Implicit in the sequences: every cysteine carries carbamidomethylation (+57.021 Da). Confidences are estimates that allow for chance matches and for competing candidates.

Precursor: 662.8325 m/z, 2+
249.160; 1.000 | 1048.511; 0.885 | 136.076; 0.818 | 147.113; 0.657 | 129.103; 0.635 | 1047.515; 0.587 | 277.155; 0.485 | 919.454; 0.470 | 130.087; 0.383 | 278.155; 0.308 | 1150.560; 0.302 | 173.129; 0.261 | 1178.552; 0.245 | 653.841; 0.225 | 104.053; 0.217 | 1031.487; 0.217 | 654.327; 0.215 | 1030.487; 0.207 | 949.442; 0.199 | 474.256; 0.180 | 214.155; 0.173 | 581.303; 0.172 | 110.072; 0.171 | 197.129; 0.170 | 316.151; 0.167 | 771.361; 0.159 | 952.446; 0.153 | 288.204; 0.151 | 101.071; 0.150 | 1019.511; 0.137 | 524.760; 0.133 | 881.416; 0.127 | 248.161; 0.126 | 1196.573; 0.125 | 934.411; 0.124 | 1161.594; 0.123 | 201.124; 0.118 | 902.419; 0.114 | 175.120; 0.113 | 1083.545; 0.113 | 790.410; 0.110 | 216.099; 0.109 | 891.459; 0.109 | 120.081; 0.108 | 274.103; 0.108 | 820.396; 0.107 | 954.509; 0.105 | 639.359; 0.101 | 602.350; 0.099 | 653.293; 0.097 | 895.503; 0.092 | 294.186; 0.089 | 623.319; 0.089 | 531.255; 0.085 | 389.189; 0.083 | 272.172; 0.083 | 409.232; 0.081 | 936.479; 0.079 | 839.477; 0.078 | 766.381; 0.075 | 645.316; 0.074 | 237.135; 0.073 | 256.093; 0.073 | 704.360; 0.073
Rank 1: YLVEREEQMK [99%]
Modifications: none
Elemental formula: C57H93N15O19S
Precursor error: +0.9 ppm
Bonds covered: 8 of 9
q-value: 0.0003
Observed mass: 1323.650 Da
Stretches of unproven order: R5-E6
Explained peaks: 101.07 imm. Q | 104.05 imm. M | 129.10 y1-H2O | 130.09 y1-NH3 | 136.08 imm. Y | 147.11 y1 | 249.16 a2 | 277.16 b2 | 278.16 y2 | 389.19 y3-NH3 | 524.76 y8^2 | 581.30 y9^2 | 790.41 b6 | 820.40 y6 | 891.46 a7 | 902.42 b7-NH3 | 919.45 b7 | 949.44 y7 | 1019.51 a8 | 1030.49 b8-NH3 | 1031.49 y8-NH3 | 1047.52 b8 | 1048.51 y8 | 1150.56 a9 | 1161.59 y9 | 1178.55 b9

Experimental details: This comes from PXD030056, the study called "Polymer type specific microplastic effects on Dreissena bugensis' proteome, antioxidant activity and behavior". This one is from Dreissena rostriformis bugensis. Quagga mussels (Dreissena bugensis) were exposed for nine days to microplastic particles of polyamide, polyethylene terephthalate, polystyrene or polylactic acid, or to ground mussel shell as a natural particle control. Behaviour, antioxidant enzyme activity and the digestive gland proteome were compared between exposure groups. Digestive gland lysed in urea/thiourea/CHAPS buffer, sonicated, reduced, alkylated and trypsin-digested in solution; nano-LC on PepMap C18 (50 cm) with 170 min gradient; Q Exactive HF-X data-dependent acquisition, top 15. Sample conditions: material: digestive gland. Cleaved with trypsin. Data were collected on Q Exactive HF-X.